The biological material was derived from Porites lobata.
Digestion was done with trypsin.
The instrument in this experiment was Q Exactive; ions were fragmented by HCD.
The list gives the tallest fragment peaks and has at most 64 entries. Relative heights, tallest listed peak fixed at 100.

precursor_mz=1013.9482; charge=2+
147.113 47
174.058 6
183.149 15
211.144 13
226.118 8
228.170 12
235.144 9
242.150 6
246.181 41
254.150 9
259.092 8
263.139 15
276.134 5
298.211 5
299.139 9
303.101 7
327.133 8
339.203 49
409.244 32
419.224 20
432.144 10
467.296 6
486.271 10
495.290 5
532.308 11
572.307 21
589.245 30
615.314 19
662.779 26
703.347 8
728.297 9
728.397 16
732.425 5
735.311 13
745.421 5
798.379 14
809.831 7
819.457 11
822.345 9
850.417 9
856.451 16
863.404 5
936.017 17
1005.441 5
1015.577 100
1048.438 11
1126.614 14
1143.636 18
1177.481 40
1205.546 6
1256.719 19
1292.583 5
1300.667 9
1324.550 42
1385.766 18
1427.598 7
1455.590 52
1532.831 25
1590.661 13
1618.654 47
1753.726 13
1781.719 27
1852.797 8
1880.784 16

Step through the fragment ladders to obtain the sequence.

The precursor at m/z 1013.9482, charge 2+, has a neutral mass of 2025.882 Da.

y ladder, read from the C-terminal end, beginning with water plus a proton (19.018):
y1 147.113: +128.095 = K
y2 246.181: +99.068 = V
y3 409.244: +163.063 = Y
y4 572.307: +163.063 = Y
y5 703.347: +131.040 = M
y6 850.417: +147.070 = F
y? 1205.546: +355.129 = a stretch that the mass alone does not identify
y? 1292.583: +87.037 = S
Taking the last y ion from MH+ leaves 734.31 = a stretch that the mass alone does not identify

We read the b series from the N-terminus, starting from a proton (1.007):
b1 174.058: +173.051 = M with the terminal +42.01
b2 303.101: +129.043 = E
b3 432.144: +129.043 = E
b5 735.311: +303.167 = a gap, perhaps F + R
b6 822.345: +87.034 = S
b8 1048.438: +226.093 = a gap, perhaps E + P
b9 1177.481: +129.043 = E
b10 1324.550: +147.069 = F
b11 1455.590: +131.040 = M
b12 1618.654: +163.064 = Y
b13 1781.719: +163.065 = Y
b14 1880.784: +99.065 = V
Whole peptide (MH+, less water) minus the last b ion: 128.09 = K

So far the sequence reads (+42.01)-MEE[303.167 Da]S[226.093 Da]EFMYYVK, with masses in place of the unread parts.

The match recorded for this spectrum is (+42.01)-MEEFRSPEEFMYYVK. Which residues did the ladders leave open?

- FR: calculated 303.170, observed 303.167
- PE: calculated 226.095, observed 226.093
Its calculated mass is 2025.885 Da, and the precursor gives 2025.882.

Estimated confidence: 0.99
Matched peaks:
b11: 1455.590
y1: 147.113
b12: 1618.654
b10: 1324.550
y2: 246.181
b9: 1177.481
y3: 409.244
b9(2+): 589.245
b13: 1781.719
b10(2+): 662.779
y4: 572.307
b14: 1880.784
int(YV): 263.139
y12(2+): 798.379
a12: 1590.661
a13: 1753.726
b5: 735.311
y2-H2O: 228.170
b8: 1048.438
b3: 432.144
b6: 822.345
int(YY-CO): 299.139
y6: 850.417
b11(2+): 728.297
int(YV-CO): 235.144
int(YY): 327.133
y5: 703.347
a14: 1852.797
int(EE): 259.092
a11: 1427.598
b2: 303.101
b12(2+): 809.831
y9: 1205.546
b1: 174.058
y10: 1292.583
precursor-NH3(2+): 1005.441